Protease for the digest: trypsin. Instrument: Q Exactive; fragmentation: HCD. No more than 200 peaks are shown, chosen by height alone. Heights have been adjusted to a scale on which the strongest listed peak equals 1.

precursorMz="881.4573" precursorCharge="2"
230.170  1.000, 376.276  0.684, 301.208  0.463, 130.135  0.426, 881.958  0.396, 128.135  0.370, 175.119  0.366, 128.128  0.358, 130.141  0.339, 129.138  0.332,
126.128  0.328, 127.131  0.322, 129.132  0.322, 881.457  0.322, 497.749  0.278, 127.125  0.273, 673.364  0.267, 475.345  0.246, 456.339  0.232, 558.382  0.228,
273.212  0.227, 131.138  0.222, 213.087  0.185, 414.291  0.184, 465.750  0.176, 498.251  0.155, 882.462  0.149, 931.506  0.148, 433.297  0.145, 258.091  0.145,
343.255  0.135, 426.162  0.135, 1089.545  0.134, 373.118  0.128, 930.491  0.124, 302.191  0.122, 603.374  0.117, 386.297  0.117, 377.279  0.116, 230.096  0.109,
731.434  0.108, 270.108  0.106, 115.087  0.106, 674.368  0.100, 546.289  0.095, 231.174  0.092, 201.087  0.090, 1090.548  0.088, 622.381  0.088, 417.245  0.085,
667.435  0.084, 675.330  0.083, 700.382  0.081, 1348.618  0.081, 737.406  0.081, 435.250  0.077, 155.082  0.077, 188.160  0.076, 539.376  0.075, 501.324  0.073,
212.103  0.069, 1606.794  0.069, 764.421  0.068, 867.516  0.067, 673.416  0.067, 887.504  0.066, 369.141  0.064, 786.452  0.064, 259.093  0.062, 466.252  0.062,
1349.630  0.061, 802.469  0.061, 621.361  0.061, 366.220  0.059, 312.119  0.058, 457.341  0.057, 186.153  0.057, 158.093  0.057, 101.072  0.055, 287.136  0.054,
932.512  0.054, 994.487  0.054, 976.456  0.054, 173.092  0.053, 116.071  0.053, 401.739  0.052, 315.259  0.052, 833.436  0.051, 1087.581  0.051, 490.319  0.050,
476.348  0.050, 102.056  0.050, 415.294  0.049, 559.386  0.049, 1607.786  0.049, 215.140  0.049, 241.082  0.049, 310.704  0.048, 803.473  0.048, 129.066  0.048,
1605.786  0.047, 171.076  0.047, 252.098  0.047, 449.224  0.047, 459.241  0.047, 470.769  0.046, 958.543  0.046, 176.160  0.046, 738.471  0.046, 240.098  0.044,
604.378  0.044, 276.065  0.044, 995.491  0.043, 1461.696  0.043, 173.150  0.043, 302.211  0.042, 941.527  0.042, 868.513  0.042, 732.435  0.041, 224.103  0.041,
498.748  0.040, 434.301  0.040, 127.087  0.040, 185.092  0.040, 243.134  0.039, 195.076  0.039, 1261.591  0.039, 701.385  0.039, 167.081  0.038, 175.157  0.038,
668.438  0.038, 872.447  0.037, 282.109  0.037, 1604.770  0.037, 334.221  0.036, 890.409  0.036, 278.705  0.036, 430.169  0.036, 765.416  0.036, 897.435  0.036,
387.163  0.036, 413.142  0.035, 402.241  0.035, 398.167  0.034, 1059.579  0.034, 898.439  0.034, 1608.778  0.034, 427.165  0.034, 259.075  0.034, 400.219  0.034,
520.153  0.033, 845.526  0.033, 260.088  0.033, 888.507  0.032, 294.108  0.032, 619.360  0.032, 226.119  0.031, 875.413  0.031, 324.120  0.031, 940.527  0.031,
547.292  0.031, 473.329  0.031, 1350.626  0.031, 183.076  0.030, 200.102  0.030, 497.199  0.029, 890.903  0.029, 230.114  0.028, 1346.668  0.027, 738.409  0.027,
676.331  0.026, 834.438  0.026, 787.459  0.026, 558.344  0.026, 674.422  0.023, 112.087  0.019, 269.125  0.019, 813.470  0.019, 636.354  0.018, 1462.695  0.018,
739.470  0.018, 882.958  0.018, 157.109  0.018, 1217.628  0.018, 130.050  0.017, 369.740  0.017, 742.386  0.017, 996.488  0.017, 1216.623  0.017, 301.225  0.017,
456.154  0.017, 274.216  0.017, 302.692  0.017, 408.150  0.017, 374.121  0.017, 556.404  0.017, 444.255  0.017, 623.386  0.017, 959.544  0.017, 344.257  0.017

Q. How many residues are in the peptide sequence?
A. 14 residues in total.

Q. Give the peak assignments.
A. 102.056 is imm. E, 112.087 is imm. R-NH3, 126.128 is reporter ion, 127.125 is reporter ion, 127.131 is reporter ion, 128.128 is reporter ion, 128.135 is reporter ion, 129.132 is reporter ion, 129.138 is reporter ion, 130.135 is reporter ion, 130.141 is reporter ion, 131.138 is reporter ion, 157.109 is y1-H2O, 158.093 is y1-NH3, 175.119 is y1, 230.170 is intact tag, 231.174 is intact tag+i, 260.088 is internal SGD, 273.212 is a1, 274.216 is a1+i, 287.136 is y2-NH3, 301.208 is b1, 302.211 is b1+i, 386.297 is a2, 400.219 is y3-NH3, 414.291 is b2, 415.294 is b2+i, 417.245 is y3, 473.329 is a3, 501.324 is b3, 546.289 is y4, 547.292 is y4+i, 558.344 is b4, 673.364 is b5, 674.368 is b5+i, 675.330 is y5, 676.331 is y5+i, 786.452 is b6, 787.459 is b6+i, 872.447 is prec-H2O(2+), 875.413 is y7, 881.457 is prec(2+), 881.958 is prec(2+)+i, 882.462 is prec(2+)+2i, 882.958 is prec(2+)+3i, 887.504 is b7, 888.507 is b7+i, 940.527 is b8-H2O, 958.543 is b8, 959.544 is b8+i, 976.456 is y8, 1087.581 is b9, 1089.545 is y9, 1090.548 is y9+i, 1216.623 is b10, 1217.628 is b10+i, 1261.591 is y11, 1348.618 is y12, 1349.630 is y12+i, 1350.626 is y12+2i, 1461.696 is y13, 1462.695 is y13+i

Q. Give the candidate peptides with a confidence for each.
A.
  [+229.1629]-AISGDLTAEEELER | 99%

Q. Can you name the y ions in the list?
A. y1, y3, y4, y5, y7, y8, y9, y11, y12 and y13.

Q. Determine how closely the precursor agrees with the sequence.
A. Calc. m/z 881.4570, error +0.3 ppm.

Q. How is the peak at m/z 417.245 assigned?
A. The ion y3 gives the peak at m/z 417.245; it corresponds to the last 3 residues (LER), charge 1+.